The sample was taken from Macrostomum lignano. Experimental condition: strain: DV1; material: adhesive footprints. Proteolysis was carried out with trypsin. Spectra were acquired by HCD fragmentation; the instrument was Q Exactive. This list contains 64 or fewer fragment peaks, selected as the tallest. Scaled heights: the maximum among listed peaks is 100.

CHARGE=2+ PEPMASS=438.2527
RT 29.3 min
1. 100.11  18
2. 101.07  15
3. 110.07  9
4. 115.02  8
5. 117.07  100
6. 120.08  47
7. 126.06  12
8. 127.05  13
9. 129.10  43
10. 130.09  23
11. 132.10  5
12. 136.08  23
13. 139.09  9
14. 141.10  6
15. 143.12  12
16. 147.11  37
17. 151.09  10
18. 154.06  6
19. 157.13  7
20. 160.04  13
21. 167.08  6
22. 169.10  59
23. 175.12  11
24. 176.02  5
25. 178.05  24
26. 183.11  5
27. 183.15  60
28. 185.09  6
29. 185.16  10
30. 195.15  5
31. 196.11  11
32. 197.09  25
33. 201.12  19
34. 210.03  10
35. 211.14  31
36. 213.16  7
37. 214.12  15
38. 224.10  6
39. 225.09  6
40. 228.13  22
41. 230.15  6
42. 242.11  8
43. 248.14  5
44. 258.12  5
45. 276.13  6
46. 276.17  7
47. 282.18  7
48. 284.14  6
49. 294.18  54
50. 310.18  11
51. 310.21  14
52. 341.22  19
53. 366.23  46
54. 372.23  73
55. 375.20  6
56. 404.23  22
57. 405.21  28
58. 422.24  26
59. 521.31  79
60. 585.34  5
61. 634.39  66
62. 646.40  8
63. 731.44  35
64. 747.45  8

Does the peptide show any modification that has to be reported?
Yes, it bears carbamidomethylation on the N-terminus.

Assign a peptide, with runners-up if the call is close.
[Carbamidomethyl]-SPIVQFK 90%

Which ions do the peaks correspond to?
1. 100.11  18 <unassigned>
2. 101.07  15 <imm(Q)>
3. 110.07  9 <unassigned>
4. 115.02  8 <unassigned>
5. 117.07  100 <a1+>
6. 120.08  47 <imm(F)>
7. 126.06  12 <unassigned>
8. 127.05  13 <unassigned>
9. 129.10  43 <y1-H2O+>
10. 130.09  23 <y1-NH3+>
11. 132.10  5 <unassigned>
12. 136.08  23 <unassigned>
13. 139.09  9 <unassigned>
14. 141.10  6 <unassigned>
15. 143.12  12 <unassigned>
16. 147.11  37 <y1+>
17. 151.09  10 <unassigned>
18. 154.06  6 <unassigned>
19. 157.13  7 <unassigned>
20. 160.04  13 <unassigned>
21. 167.08  6 <unassigned>
22. 169.10  59 <unassigned>
23. 175.12  11 <unassigned>
24. 176.02  5 <unassigned>
25. 178.05  24 <unassigned>
26. 183.11  5 <unassigned>
27. 183.15  60 <internal-PI-CO>
28. 185.09  6 <unassigned>
29. 185.16  10 <internal-IV-CO>
30. 195.15  5 <unassigned>
31. 196.11  11 <unassigned>
32. 197.09  25 <unassigned>
33. 201.12  19 <unassigned>
34. 210.03  10 <unassigned>
35. 211.14  31 <internal-PI>
36. 213.16  7 <internal-IV>
37. 214.12  15 <a2+>
38. 224.10  6 <b2-H2O+>
39. 225.09  6 <unassigned>
40. 228.13  22 <internal-VQ>
41. 230.15  6 <unassigned>
42. 242.11  8 <b2+>
43. 248.14  5 <internal-QF-CO>
44. 258.12  5 <unassigned>
45. 276.13  6 <internal-QF>
46. 276.17  7 <y2-H2O+>
47. 282.18  7 <unassigned>
48. 284.14  6 <unassigned>
49. 294.18  54 <y2+>
50. 310.18  11 <unassigned>
51. 310.21  14 <internal-PIV>
52. 341.22  19 <internal-IVQ>
53. 366.23  46 <y6++>
54. 372.23  73 <unassigned>
55. 375.20  6 <internal-VQF>
56. 404.23  22 <y3-H2O+>
57. 405.21  28 <y3-NH3+>
58. 422.24  26 <y3+>
59. 521.31  79 <y4+>
60. 585.34  5 <internal-PIVQF>
61. 634.39  66 <y5+>
62. 646.40  8 <unassigned>
63. 731.44  35 <y6+>
64. 747.45  8 <unassigned>

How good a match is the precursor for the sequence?
The deviation from the calculated m/z of 438.2529 is -0.5 ppm.

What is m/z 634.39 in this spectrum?
The peak at m/z 634.39 belongs to y5+, i.e. the last 5 residues (IVQFK), charge 1+.

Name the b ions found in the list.
b2.

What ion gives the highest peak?
Identity of m/z 117.07: a1+ - the first residue (S), charge 1+, minus CO.